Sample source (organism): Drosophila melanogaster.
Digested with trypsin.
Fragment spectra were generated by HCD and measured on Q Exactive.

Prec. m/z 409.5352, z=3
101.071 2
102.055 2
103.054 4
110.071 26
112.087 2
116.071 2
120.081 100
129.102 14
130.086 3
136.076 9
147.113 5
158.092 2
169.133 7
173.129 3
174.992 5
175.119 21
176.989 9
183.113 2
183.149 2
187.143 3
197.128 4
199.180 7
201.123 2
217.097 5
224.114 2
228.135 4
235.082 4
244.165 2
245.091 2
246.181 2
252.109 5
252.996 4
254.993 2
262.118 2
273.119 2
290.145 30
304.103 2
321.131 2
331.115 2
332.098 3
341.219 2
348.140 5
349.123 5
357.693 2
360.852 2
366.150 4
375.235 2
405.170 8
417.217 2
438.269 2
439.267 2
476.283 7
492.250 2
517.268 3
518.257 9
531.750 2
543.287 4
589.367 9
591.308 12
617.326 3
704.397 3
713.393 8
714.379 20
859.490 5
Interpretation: FNNHPVLN[Deamidated]DR, very strong, 99%
PTMs: deamidation on N8; Monoisotopic mass: 1225.5840 Da; Explained intensity: 59%; Neutral mass: 1225.584 Da; Residues the ladder does not order: F1-N2, N3-H4
Peak annotations: 110.071 Imm-H, 112.087 Imm-R-NH3, 120.081 Imm-F, 158.092 y1-NH3, 169.133 int(PV-CO), 175.119 y1, 197.128 int(PV), 224.114 int(NH-CO), 245.091 b2-NH3, 252.109 int(NH), 262.118 b2, 273.119 y2-NH3, 290.145 y2, 357.693 y6^2, 366.150 int(NNH), 405.170 y3, 417.217 y7-H2O^2, 518.257 y4, 531.750 y9-NH3^2, 617.326 y5, 714.379 y6